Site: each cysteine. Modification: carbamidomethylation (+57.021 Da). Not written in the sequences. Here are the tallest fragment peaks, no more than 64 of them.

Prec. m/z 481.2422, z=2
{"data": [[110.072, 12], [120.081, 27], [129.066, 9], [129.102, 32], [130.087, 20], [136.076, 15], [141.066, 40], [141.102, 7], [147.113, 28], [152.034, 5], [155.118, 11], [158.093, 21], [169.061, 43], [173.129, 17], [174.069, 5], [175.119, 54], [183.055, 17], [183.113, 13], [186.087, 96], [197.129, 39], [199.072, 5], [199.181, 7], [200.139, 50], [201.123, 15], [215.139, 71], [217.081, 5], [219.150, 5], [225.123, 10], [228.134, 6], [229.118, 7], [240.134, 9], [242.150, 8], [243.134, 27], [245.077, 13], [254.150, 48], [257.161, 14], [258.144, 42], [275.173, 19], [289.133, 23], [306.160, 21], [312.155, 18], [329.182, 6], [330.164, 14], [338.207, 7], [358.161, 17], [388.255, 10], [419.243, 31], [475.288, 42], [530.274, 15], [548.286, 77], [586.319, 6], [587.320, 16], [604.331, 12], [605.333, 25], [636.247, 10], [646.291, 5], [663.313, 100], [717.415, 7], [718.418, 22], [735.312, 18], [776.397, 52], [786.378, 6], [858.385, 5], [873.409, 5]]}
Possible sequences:
1. ANIDEIMR - 99%
Precursor error: -0.0 ppm
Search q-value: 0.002
Observed mass: 960.470 Da
Stretches of unproven order: A1-N2
Annotated peaks: 175.119 y1 | 306.160 y2 | 419.243 y3 | 548.286 y4 | 663.313 y5 | 776.397 y6 | 186.087 b2 | 289.133 y2-17 | 530.274 y4-18 | 646.291 y5-17 | 873.409 y7-17 | 169.061 b2-17 | 158.093 a2 | 358.161 internal IDE

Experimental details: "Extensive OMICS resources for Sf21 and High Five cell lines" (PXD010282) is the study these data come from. Organisms in this study: Spodoptera frugiperda and Trichoplusia ni. Cleaved with trypsin. Multiply charged fragments may be listed at their singly charged m/z, since the data were charge-deconvoluted.